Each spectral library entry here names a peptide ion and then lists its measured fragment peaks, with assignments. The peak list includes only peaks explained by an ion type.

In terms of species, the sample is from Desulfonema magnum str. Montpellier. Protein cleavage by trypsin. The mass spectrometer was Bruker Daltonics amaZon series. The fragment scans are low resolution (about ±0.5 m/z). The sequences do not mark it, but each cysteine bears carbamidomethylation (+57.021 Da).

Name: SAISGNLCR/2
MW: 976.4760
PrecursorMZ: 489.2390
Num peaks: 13
272.0 105 b(3)+
317.1 25 y(2)-H2O+
335.1 116 y(2)+
341.1 44 b(4)-H2O+
359.2 156 b(4)+
431.2 40 y(3)-NH3+
480.7 427 precursor-H2O++
530.2 24 b(6)+
619.2 179 y(5)+
626.2 25 b(7)-NH3+
689.3 28 y(6)-NH3+
706.4 382 y(6)+
819.4 999 y(7)+
ID confidence: 99%

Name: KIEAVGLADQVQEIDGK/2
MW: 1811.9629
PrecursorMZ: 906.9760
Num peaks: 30
204.0 82 y(2)+
319.1 91 y(3)+
371.2 62 b(3)+
432.3 81 y(4)+
442.2 25 b(4)+
541.4 185 b(5)+
561.4 34 y(5)+
598.4 45 b(6)+
672.4 39 y(6)-NH3+
689.4 91 y(6)+
691.5 39 b(13)++
711.5 167 b(7)+
782.5 137 b(8)+
786.4 52 y(15)++
788.4 85 y(7)+
805.4 136 b(15)++
842.8 137 y(16)++
897.6 999 b(9)+
916.5 108 y(8)+
1025.6 35 b(10)+
1031.6 231 y(9)+
1124.9 85 b(11)+
1215.8 43 y(11)+
1252.7 44 b(12)+
1272.8 261 y(12)+
1364.8 36 b(13)-NH3+
1381.9 39 b(13)+
1442.9 73 y(14)+
1495.0 139 b(14)+
1609.9 386 b(15)+
ID confidence: 99%

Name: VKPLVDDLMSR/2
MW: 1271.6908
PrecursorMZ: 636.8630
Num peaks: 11
393.3 37 y(3)+
506.3 36 y(4)+
520.4 15 b(5)-NH3+
537.4 45 b(5)+
621.3 40 y(5)+
627.9 107 precursor-H2O++
652.4 18 b(6)+
736.3 30 y(6)+
767.4 34 b(7)+
880.6 11 b(8)+
1045.6 999 y(9)+
ID confidence: 99%

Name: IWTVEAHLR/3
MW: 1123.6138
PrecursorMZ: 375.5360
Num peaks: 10
248.6 102 y(4)++
272.2 49 a(2)+
300.1 159 b(2)+
313.2 26 y(5)++
362.7 28 y(6)++
369.7 999 precursor-H2O+++
413.3 644 y(7)++
497.4 36 y(8)-H2O++
506.1 199 y(8)++
625.5 22 y(5)+
ID confidence: 99%

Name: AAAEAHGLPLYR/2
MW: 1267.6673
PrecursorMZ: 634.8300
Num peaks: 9
361.1 193 b(8)++
463.8 250 y(8)++
520.0 999 y(9)-NH3++
528.4 281 y(9)++
548.5 484 y(4)+
551.2 639 b(6)+
625.9 278 precursor-H2O++
718.4 402 y(6)+
721.4 549 b(8)+
ID confidence: 98%

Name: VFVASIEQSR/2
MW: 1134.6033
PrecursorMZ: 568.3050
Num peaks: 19
247.0 526 b(2)+
262.0 609 y(2)+
346.1 330 b(3)+
372.2 150 y(3)-H2O+
390.3 278 y(3)+
417.2 191 b(4)+
436.3 114 y(8)-H2O++
445.2 575 y(8)++
486.3 119 b(5)-H2O+
504.2 192 b(5)+
519.2 999 y(4)+
599.4 134 b(6)-H2O+
617.4 351 b(6)+
632.4 384 y(5)+
719.4 657 y(6)+
728.3 163 b(7)-H2O+
790.5 569 y(7)+
874.5 141 b(8)+
889.5 583 y(8)+
ID confidence: 99%